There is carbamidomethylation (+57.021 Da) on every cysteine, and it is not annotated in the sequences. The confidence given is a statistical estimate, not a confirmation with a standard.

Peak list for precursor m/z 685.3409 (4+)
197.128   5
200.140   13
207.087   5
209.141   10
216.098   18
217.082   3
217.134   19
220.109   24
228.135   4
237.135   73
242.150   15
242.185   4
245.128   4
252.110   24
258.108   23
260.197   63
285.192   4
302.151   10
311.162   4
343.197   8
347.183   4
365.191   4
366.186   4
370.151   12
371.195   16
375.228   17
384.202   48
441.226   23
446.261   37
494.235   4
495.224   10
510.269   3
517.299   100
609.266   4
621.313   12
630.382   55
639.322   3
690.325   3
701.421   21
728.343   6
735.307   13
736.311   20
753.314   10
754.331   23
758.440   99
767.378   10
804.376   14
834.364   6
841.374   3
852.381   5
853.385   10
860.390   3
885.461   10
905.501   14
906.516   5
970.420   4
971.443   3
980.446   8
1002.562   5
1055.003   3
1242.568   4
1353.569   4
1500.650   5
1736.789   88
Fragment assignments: 209.141: a2, 216.098: int(QS), 217.082: int(SE), 217.134: int(PF-CO), 237.135: b2, 242.150: int(GAL), 242.185: y2-H2O, 245.128: int(PF), 258.108: int(AAD), 260.197: y2, 302.151: int(FGP), 311.162: b6-H2O^2, 366.186: b3-H2O, 371.195: int(LAAD), 375.228: y3, 384.202: b3, 441.226: b4, 446.261: y4, 517.299: y5, 621.313: b6-H2O, 630.382: y6, 639.322: b6, 690.325: b13^2, 701.421: y7, 758.440: y8, 767.378: b7, 804.376: b15^2, 860.390: b16-NH3^2, 905.501: y9, 1002.562: y10, 1055.003: b20^2, 1242.568: b12, 1736.789: b16
Shortlist: {"VHFGPTQSESTAHLDEPFGALAADLK": 0.99}
Molecular formula: C122H184N32O40; Calculated mass: 2737.3348 Da; Precursor error: -0.1 ppm; Matched intensity: 76%; Taxon: Verticillium dahliae

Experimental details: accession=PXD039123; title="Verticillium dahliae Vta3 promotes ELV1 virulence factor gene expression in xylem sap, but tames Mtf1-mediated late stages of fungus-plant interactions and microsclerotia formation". This one is from Verticillium dahliae JR2. Cleavage enzyme: trypsin. Spectra were acquired on Q Exactive HF. Note that fragments of known charge are reported as if singly charged.